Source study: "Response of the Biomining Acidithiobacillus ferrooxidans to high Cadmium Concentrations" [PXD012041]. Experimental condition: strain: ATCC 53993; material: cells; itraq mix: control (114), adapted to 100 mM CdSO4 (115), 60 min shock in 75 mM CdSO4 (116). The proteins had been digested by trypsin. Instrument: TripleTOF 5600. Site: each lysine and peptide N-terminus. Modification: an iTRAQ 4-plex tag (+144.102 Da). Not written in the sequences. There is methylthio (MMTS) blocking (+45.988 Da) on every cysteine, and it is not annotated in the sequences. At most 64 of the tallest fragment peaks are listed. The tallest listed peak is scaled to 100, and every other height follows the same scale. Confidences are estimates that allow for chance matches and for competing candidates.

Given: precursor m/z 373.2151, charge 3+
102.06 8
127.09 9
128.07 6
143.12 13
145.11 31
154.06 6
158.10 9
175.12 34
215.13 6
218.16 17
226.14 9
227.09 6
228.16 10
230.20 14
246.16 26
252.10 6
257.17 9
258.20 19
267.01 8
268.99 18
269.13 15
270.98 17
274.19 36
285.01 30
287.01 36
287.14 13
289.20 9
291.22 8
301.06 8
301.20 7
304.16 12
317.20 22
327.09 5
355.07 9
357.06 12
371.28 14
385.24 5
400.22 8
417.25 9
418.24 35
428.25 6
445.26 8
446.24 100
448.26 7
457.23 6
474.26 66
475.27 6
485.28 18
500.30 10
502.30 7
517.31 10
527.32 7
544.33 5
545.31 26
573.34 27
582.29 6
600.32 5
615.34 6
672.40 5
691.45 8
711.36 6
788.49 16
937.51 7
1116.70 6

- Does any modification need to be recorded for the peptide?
  No, none.

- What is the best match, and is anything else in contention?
  #1 TAEVVGLER: secure

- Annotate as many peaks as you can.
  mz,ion
175.12,y1
218.16,a1
246.16,b1
287.14,y2-NH3
289.20,a2
304.16,y2
317.20,b2
400.22,y3-NH3
417.25,y3
418.24,a3
446.24,b3
457.23,y4-NH3
474.26,y4
517.31,a4
545.31,b4
573.34,y5
672.40,y6

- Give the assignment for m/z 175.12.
  The peak at m/z 175.12 is the ion y1, which here means the last residue (R), charge 1+.

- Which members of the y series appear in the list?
  y1, y2, y3, y4, y5 and y6.